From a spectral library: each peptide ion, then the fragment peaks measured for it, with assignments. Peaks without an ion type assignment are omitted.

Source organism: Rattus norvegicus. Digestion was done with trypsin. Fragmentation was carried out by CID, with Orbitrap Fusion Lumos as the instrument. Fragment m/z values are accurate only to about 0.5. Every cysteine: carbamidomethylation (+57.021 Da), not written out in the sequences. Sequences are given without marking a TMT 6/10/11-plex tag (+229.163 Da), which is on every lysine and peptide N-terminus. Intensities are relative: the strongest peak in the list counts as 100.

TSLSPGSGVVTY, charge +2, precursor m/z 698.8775
283.1 / 34 y2
382.2 / 21 y3
531.3 / 35 b3
538.3 / 4 y5
618.4 / 85 b4
689.9 / 57 prec-H2O^2+
772.5 / 3 b6
779.4 / 72 y8
780.4 / 4 y8 isotope
859.5 / 7 b7
866.4 / 31 y9
867.3 / 2 y9 isotope
916.5 / 6 b8
1015.6 / 69 b9
1016.6 / 4 b9 isotope
1066.5 / 6 y11
1114.6 / 100 b10
1115.6 / 4 b10 isotope
ID confidence: 99%

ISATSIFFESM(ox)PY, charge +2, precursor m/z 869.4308
279.2 / 20 y2
642.4 / 4 y5
789.4 / 6 y6
802.5 / 14 b6
860.4 / 13 prec-H2O^2+
936.3 / 9 y7
949.5 / 17 b7
1096.7 / 9 b8
1225.7 / 10 b9
1312.8 / 6 b10
1441.8 / 5 b11-H2O
1459.8 / 100 b11
ID confidence: 99%

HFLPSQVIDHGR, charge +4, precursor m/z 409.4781
120.1 / 1 imm F
257.7 / 9 b2^2+
314.3 / 20 b3^2+
336.9 / 27 y9^3+
367.2 / 6 b1
368.2 / 1 b1 isotope
369.2 / 3 y3
456.2 / 2 y8^2+
461.3 / 4 b6-H2O^2+
470.3 / 5 b6^2+
484.2 / 5 y4
495.9 / 7 y9-H2O^2+
504.9 / 100 y9^2+
514.2 / 20 b2
515.2 / 3 b2 isotope
519.9 / 6 b7^2+
561.4 / 3 y10^2+
597.2 / 2 y5
627.4 / 9 b3
628.4 / 2 b3 isotope
696.3 / 1 y6
ID confidence: 99%

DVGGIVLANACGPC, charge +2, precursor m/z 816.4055
276.1 / 13 y2
333.1 / 25 y3
473.3 / 14 a3
493.1 / 35 y4
564.2 / 25 y5
671.4 / 31 b5
678.2 / 71 y6
749.2 / 58 y7
750.1 / 14 y7 isotope
770.4 / 74 b6
807.7 / 75 prec-H2O^2+
862.4 / 68 y8
883.6 / 72 b7
954.6 / 100 b8
961.6 / 49 y9
1068.6 / 43 b9
1139.7 / 59 b10
1188.6 / 13 y12
1299.7 / 57 b11
1356.8 / 37 b12
ID confidence: 99%

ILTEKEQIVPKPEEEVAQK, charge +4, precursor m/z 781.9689
376.3 / 15 y1
504.4 / 10 y2
575.4 / 11 y3
656.5 / 44 y4-H2O or b11^3+
674.3 / 12 y4
707.5 / 48 b8^2+
731.8 / 55 b13^3+
757.0 / 100 b9^2+
758.3 / 10 y9^2+
807.1 / 87 y10^2+
817.8 / 44 b15^3+
856.5 / 42 y11^2+
932.5 / 21 y6
984.2 / 30 b11^2+
1158.6 / 29 y8
ID confidence: 99%

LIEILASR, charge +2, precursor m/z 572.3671
175.1 / 10 y1
245.2 / 11 y2-NH3
315.3 / 21 a1
343.2 / 45 b1
446.2 / 10 y4
456.3 / 34 b2
559.3 / 68 y5
563.4 / 100 prec-H2O^2+
585.3 / 72 b3
586.3 / 22 b3 isotope
688.3 / 34 y6
698.5 / 70 b4
801.4 / 82 y7
811.5 / 69 b5
882.5 / 57 b6
969.6 / 30 b7
ID confidence: 99%